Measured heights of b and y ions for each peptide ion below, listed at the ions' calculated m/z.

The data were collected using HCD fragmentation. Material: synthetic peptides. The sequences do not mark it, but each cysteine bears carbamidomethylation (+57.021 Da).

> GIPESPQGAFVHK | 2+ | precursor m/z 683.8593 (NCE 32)
mz 147.11 abund 700 [y1]
mz 171.11 abund 500 [b2]
mz 284.17 abund 1000 [y2]
mz 383.24 abund 200 [y3]
mz 442.24 abund 1000 [y8++]
mz 484.24 abund 200 [b5]
mz 485.76 abund 1899 [y9++]
mz 530.31 abund 600 [y4]
mz 581.29 abund 300 [b6]
mz 598.81 abund 9999 [y11++]
mz 601.35 abund 300 [y5]
mz 658.37 abund 1200 [y6]
mz 786.43 abund 500 [y7]
mz 883.48 abund 5200 [y8]
mz 970.51 abund 3999 [y9]
mz 1099.55 abund 1100 [y10]
mz 1196.61 abund 1999 [y11]

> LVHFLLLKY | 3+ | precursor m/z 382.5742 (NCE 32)
mz 175.61 abund 200 [b3++]
mz 182.08 abund 2600 [y1]
mz 268.68 abund 200 [y4++]
mz 310.18 abund 9901 [y2]
mz 350.22 abund 9999 [b3]
mz 423.26 abund 3000 [y3]
mz 467.28 abund 2300 [y7++]
mz 497.29 abund 7797 [b4]
mz 516.82 abund 400 [y8++]
mz 536.34 abund 1400 [y4]
mz 610.37 abund 5898 [b5]
mz 649.43 abund 800 [y5]
mz 723.46 abund 1500 [b6]
mz 796.50 abund 1600 [y6]
mz 933.56 abund 300 [y7]

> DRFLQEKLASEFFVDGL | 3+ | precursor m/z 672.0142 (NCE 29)
mz 132.10 abund 8398 [y1]
mz 189.12 abund 9999 [y2]
mz 272.14 abund 1100 [b2]
mz 304.15 abund 5000 [y3]
mz 403.22 abund 1500 [y4]
mz 419.20 abund 800 [b3]
mz 515.79 abund 400 [b8++]
mz 532.29 abund 4099 [b4]
mz 551.31 abund 1500 [b9++]
mz 594.82 abund 400 [b10++]
mz 659.34 abund 4099 [b11++]
mz 660.35 abund 5000 [b5]
mz 697.36 abund 700 [y6]
mz 732.88 abund 7997 [b12++]
mz 789.39 abund 5000 [b6]
mz 798.42 abund 500 [y14++]
mz 806.41 abund 9101 [b13++]
mz 855.95 abund 2900 [b14++]
mz 913.46 abund 8300 [b15++]
mz 917.48 abund 1500 [b7]
mz 941.97 abund 1500 [b16++]
mz 1030.57 abund 1400 [b8]
mz 1101.61 abund 1200 [b9]

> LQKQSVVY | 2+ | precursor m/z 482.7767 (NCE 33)
mz 182.08 abund 9999 [y1]
mz 242.15 abund 2700 [b2]
mz 281.15 abund 3798 [y2]
mz 293.17 abund 300 [b5++]
mz 342.71 abund 800 [b6++]
mz 370.24 abund 500 [b3]
mz 426.23 abund 600 [y7++]
mz 498.30 abund 1400 [b4]
mz 585.34 abund 1400 [b5]
mz 595.31 abund 200 [y5]
mz 684.40 abund 4699 [b6]
mz 723.40 abund 2800 [y6]
mz 783.47 abund 1000 [b7]
mz 851.46 abund 500 [y7]

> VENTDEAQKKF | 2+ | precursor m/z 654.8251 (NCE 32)
mz 166.09 abund 700 [y1]
mz 229.12 abund 9999 [b2]
mz 294.18 abund 4399 [y2]
mz 343.16 abund 2300 [b3]
mz 375.71 abund 300 [y6++]
mz 422.28 abund 3501 [y3]
mz 433.22 abund 400 [y7++]
mz 444.21 abund 700 [b4]
mz 483.75 abund 1400 [y8++]
mz 540.77 abund 7900 [y9++]
mz 550.33 abund 1400 [y4]
mz 559.24 abund 900 [b5]
mz 572.29 abund 1100 [b10++]
mz 605.29 abund 6000 [y10++]
mz 621.37 abund 2600 [y5]
mz 688.28 abund 500 [b6]
mz 750.41 abund 3601 [y6]
mz 759.32 abund 600 [b7]
mz 865.44 abund 4599 [y7]
mz 887.37 abund 500 [b8]
mz 966.49 abund 4399 [y8]
mz 1015.47 abund 300 [b9]
mz 1080.53 abund 9701 [y9]
mz 1209.57 abund 2099 [y10]

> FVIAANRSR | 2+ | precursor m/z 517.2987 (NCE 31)
mz 175.12 abund 9999 [y1]
mz 247.14 abund 9999 [b2]
mz 262.15 abund 1200 [y2]
mz 337.69 abund 1000 [y6++]
mz 360.23 abund 1999 [b3]
mz 394.23 abund 7699 [y7++]
mz 443.76 abund 2700 [y8++]
mz 502.30 abund 1000 [b5]
mz 532.30 abund 900 [y4]
mz 603.33 abund 1800 [y5]
mz 674.37 abund 4199 [y6]
mz 787.45 abund 4299 [y7]
mz 859.48 abund 1999 [b8]

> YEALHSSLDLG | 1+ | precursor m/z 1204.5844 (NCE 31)
mz 293.11 abund 1899 [b2]
mz 364.15 abund 4399 [b3]
mz 477.23 abund 1300 [b4]
mz 614.29 abund 9799 [b5]
mz 701.33 abund 7099 [b6]
mz 728.36 abund 7499 [y7]
mz 788.36 abund 3501 [b7]
mz 841.44 abund 1300 [y8]
mz 901.44 abund 1700 [b8]
mz 1016.47 abund 9999 [b9]
mz 1129.55 abund 3000 [b10]

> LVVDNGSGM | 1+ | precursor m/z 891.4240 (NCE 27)
mz 213.16 abund 7499 [b2]
mz 312.23 abund 1999 [b3]
mz 465.18 abund 4699 [y5]
mz 541.30 abund 2800 [b5]
mz 580.20 abund 6801 [y6]
mz 598.32 abund 2600 [b6]
mz 679.27 abund 9999 [y7]
mz 685.35 abund 2400 [b7]

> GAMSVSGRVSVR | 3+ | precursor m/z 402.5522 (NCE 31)
mz 129.07 abund 800 [b2]
mz 175.12 abund 1500 [y1]
mz 337.21 abund 200 [y6++]
mz 361.22 abund 100 [y3]
mz 380.72 abund 1500 [y7++]
mz 430.26 abund 2099 [y8++]
mz 460.29 abund 500 [y4]
mz 473.78 abund 9999 [y9++]
mz 539.30 abund 6000 [y10++]